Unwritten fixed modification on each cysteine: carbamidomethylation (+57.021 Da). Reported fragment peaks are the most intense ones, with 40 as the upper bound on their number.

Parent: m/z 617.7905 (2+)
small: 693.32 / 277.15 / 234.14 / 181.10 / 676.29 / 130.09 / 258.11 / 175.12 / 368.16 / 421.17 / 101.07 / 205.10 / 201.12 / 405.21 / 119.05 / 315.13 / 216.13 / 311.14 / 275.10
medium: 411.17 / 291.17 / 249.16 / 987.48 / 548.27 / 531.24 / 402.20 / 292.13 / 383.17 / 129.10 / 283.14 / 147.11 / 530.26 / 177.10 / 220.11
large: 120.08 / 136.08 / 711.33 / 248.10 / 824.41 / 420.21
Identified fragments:
y1	147.11
y2	234.14
y3	291.17
y4	420.21
y5	548.27
y6	711.33
y7	824.41
y8	987.48
b2	248.10
b3	411.17
y1-H2O	129.10
y1-NH3	130.09
y2-H2O	216.13
y4-H2O	402.20
y5-H2O	530.26
y5-NH3	531.24
y6-H2O	693.32
a2	220.11
a3	383.17
int(YI-CO)	249.16
int(QE)	258.11
int(YI)	277.15
int(FY-CO)	283.14
int(YQ)	292.13
int(FY)	311.14
int(QEG)	315.13
int(IYQ)	405.21
int(YQE)	421.17
imm Q	101.07
imm F	120.08
imm Y	136.08
Plausible peptides:
  [Carbamyl]-GFYIYQEGSK 0.85
  anything else 0.15
PTMs: carbamylation on the N-terminus | Chemical formula: C57H79N13O18 | Explained intensity: 95% | Protein's organism: Mus musculus | Precursor neutral mass: 1233.566 Da | Order not fixed by the main ion series: G1-F2

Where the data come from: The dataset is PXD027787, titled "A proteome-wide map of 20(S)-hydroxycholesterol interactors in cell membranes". The sample originates from Mus musculus. Conditions of this sample: strain: NIH3T3; material: cell lysate; extract: biotinylated 20(S)-hydroxycholesterol probe pulldown. The peptides come from proteins digested with trypsin. Peptide fragmentation: HCD.